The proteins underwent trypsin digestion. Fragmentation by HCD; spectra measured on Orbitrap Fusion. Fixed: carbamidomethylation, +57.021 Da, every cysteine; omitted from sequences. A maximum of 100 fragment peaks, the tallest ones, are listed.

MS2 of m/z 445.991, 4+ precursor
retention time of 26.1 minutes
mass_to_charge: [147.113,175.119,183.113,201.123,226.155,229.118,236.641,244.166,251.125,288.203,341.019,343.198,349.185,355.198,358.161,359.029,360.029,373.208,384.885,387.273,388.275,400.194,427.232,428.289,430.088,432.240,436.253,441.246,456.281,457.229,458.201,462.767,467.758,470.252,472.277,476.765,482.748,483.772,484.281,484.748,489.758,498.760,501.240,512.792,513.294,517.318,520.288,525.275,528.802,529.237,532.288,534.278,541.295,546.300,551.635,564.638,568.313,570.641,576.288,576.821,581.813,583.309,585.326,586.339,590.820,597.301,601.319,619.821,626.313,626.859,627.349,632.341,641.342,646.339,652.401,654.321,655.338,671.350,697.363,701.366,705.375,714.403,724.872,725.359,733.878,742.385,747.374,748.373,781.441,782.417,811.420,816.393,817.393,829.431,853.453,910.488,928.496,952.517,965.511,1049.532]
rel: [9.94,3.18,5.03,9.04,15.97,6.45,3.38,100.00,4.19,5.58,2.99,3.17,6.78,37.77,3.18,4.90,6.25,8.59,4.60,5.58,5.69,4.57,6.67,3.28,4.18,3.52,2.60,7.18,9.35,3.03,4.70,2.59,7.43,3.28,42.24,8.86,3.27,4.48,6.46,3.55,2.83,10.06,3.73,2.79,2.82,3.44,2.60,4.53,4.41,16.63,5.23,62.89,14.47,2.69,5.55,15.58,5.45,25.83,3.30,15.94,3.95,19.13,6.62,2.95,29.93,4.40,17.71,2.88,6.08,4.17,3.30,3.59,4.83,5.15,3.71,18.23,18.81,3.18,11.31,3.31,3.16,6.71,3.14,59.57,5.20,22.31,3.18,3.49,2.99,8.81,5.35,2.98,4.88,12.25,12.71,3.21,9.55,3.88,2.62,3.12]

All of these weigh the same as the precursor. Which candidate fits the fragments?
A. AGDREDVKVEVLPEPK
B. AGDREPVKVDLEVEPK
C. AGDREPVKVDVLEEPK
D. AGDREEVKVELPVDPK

AGDREPVKVDLEVEPK, choice B. Count the b and y ions that match: 10 for A, 25 for B, 20 for C and 8 for D.

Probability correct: 99%
Fragment matches:
147.11  y1
201.12  internal DL-CO
226.16  y2-H2O
229.12  internal DL
236.64  y4++
244.17  y2
343.20  internal KVD
355.20  y3-H2O
358.16  internal DLE
373.21  y3
400.19  b4
427.23  b8++
456.28  internal KVDL
457.23  internal VDLE
458.20  internal GDRE
467.76  b9-H2O++
470.25  b13+++
472.28  y4
476.77  b9++
501.24  a5
513.29  y13+++
520.29  y9-NH3++
525.28  b10-H2O++
528.80  y9++
529.24  b5
534.28  b10++
551.64  y14+++
570.64  y15+++
581.81  b11-H2O++
583.31  y5-H2O
590.82  b11++
601.32  y5
626.86  y11++
646.34  b12-H2O++
652.40  internal PVKVDL
655.34  b12++
697.36  a7
714.40  y6
725.36  b7
811.42  y7-H2O
829.43  y7
853.45  b8
910.49  y8-H2O
928.50  y8
952.52  b9
1049.53  b10-H2O